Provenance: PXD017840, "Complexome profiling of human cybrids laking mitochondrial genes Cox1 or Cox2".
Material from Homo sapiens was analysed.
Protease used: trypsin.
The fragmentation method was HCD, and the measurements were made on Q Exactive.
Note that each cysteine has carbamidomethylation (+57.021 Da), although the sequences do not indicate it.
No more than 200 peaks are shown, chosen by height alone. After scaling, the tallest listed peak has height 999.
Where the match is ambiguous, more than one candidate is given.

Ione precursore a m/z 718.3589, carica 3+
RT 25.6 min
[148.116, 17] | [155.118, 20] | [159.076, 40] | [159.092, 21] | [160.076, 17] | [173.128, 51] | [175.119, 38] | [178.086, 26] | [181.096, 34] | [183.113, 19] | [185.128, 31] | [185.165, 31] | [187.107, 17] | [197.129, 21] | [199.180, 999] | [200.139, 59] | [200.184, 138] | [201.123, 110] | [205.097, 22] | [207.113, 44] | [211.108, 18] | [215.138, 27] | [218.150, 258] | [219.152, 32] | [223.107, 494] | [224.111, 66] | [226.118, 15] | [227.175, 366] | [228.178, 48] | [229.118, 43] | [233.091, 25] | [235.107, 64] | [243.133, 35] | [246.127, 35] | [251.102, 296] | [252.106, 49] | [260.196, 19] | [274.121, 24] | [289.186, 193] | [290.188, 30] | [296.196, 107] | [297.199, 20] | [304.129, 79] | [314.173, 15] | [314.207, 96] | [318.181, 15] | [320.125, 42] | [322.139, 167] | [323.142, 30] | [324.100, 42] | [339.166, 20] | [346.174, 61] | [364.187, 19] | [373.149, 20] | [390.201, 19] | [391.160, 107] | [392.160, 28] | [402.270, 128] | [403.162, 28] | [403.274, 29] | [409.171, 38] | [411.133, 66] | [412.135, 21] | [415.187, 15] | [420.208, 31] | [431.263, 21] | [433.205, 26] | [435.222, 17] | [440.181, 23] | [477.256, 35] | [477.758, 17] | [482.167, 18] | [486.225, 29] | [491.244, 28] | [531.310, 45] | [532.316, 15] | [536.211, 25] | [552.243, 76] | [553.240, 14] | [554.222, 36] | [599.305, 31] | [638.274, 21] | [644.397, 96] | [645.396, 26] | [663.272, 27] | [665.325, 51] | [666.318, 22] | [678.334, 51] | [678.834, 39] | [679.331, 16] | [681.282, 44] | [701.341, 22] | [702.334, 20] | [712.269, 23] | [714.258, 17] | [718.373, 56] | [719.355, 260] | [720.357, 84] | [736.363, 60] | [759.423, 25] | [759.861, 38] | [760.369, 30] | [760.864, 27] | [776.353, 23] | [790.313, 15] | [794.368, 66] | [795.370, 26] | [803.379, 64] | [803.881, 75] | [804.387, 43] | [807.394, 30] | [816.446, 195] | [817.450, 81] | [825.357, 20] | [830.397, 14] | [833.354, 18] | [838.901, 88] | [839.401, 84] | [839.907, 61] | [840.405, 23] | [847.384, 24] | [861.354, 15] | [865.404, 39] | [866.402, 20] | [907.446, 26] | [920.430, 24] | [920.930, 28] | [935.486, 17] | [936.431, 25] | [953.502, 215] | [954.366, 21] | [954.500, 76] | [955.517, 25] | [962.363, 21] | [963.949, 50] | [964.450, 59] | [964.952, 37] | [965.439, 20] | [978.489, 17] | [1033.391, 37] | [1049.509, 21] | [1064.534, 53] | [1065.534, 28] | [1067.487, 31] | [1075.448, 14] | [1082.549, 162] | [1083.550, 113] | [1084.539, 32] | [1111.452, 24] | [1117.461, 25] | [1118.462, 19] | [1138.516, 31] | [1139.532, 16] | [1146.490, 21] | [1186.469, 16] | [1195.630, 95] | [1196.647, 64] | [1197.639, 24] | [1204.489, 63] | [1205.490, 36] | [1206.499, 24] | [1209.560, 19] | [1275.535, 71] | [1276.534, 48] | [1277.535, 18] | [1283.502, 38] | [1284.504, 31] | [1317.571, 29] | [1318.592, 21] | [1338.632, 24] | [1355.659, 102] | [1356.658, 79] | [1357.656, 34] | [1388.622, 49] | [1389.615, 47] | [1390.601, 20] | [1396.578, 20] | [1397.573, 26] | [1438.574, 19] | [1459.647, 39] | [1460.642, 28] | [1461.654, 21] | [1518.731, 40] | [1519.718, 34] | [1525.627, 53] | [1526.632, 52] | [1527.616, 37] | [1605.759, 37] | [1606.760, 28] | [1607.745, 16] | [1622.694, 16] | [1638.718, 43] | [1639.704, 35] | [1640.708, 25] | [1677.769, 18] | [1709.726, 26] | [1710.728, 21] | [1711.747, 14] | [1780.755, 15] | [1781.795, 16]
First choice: LLSYASYCIEHGDLELAAK
Probability: 0.99
Alternatives: none
Modifications: only the fixed ones; Molecular formula: C96H149N23O31S; Error: +1.8 ppm; Cleavages seen: 16 of 18; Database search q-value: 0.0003; Protein: MICOS complex subunit MIC60 (IMMT, Q16891); Species: Homo sapiens; Observed mass: 2152.055 Da
Interpreted peaks:
  218.150 y2
  289.186 y3
  402.270 y4
  531.310 y5
  644.397 y6
  759.423 y7
  816.446 y8
  953.502 y9
  477.256 y9++
  1082.549 y10
  1195.630 y11
  1355.659 y12
  678.334 y12++
  1518.731 y13
  759.861 y13++
  1605.759 y14
  803.379 y14++
  838.901 y15++
  920.430 y16++
  963.949 y17++
  227.175 b2
  314.207 b3
  200.139 y2-H2O
  201.123 y2-NH3
  935.486 y9-H2O
  1064.534 y10-H2O
  1338.632 y12-NH3
  296.196 b3-H2O
  199.180 a2
  159.076 AS internal
  185.128 LA internal
  207.113 YA-CO internal
  215.138 IE-CO internal
  223.107 SY-CO internal
  229.118 DL internal
  233.091 SY-H2O internal
  235.107 YA internal
  243.133 IE internal
  246.127 CI-CO internal
  251.102 SY internal
  274.121 CI internal
  304.129 SYA-H2O internal
  314.173 ELA internal
  322.139 SYA internal
  324.100 YC internal
  346.174 LSY-H2O internal
  364.187 LSY internal
  403.162 CIE internal
  409.171 SYAS internal
  411.133 SYC internal
  435.222 LSYA internal
  482.167 ASYC internal
  200.184 a2 M+1
  219.152 y2 M+1
  224.111 SY-CO internal M+1
  228.178 b2 M+1
  252.106 SY internal M+1
  290.188 y3 M+1
  297.199 b3-H2O M+1
  323.142 SYA internal M+1
  403.274 y4 M+1
  412.135 SYC internal M+1
  477.758 y9++ M+1
  532.316 y5 M+1
  645.396 y6 M+1
  678.834 y12++ M+1
  679.331 y12++ M+2
  760.369 y13++ M+1
  803.881 y14++ M+1
  804.387 y14++ M+2
  817.450 y8 M+1
  839.401 y15++ M+1
  839.907 y15++ M+2
  840.405 y15++ M+3
  920.930 y16++ M+1
  954.500 y9 M+1
  964.450 y17++ M+1
  964.952 y17++ M+2
  1065.534 y10-H2O M+1
  1083.550 y10 M+1
  1356.658 y12 M+1
  1357.656 y12 M+2
  1606.760 y14 M+1